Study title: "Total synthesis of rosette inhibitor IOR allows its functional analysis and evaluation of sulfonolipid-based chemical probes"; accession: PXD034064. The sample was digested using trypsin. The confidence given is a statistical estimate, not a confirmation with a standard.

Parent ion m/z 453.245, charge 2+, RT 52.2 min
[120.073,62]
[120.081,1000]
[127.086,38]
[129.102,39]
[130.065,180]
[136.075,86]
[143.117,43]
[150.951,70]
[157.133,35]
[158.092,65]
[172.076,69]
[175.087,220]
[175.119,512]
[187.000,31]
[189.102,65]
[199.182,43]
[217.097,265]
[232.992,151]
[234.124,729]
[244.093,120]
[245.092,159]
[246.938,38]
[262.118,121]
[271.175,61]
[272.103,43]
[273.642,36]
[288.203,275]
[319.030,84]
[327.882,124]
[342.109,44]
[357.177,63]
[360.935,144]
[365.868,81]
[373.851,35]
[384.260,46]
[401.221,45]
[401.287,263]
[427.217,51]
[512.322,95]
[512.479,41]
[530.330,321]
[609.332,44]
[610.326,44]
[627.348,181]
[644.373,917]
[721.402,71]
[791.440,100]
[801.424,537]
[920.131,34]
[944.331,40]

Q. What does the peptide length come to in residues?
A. Its length is 7 residues.

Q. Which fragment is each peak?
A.
mz,ion
175.119,y_1 +R
288.203,y_2 +L
401.287,y_3 +L
530.330,y_4 +E
644.373,y_5 +N
791.440,y_6 +F
262.118,b_2 +NF
158.092,y_1-NH3
271.175,y_2-NH3
384.260,y_3-NH3
512.322,y_4-H2O
627.348,y_5-NH3
245.092,b_2-NH3
234.124,a_2
244.093,int NE
357.177,int NEL
120.081,imm F

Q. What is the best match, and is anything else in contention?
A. NFNELLR [secure]